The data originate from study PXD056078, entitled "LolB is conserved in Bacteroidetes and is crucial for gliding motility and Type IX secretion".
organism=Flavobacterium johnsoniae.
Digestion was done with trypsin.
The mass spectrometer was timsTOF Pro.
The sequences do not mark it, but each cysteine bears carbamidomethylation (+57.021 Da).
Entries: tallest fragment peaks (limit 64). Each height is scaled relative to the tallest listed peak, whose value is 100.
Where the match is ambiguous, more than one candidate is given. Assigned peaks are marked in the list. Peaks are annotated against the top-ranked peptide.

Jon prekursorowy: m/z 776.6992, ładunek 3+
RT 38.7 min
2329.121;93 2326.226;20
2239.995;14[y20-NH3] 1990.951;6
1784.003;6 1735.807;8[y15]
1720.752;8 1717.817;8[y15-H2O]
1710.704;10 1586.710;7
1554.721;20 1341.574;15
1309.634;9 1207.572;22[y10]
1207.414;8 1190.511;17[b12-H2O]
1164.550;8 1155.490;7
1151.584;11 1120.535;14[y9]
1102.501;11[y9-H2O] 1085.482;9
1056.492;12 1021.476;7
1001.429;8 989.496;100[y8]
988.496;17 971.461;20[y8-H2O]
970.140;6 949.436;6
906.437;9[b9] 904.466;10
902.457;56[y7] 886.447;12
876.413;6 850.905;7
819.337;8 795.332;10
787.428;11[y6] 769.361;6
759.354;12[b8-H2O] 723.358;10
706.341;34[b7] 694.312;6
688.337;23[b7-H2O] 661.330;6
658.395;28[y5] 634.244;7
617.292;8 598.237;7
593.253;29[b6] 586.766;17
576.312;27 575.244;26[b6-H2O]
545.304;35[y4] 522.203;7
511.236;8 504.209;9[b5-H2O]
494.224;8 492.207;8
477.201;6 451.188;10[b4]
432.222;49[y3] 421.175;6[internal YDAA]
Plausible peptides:
1. ATYDAAIAENTSMSDELIQER 0.99
Elemental formula: C96H154N26O39S
Monoisotopic mass: 2327.0587 Da
Share of listed intensity explained: 54%
Backbone bonds with an ion: 12 of 20
Observed mass: 2327.076 Da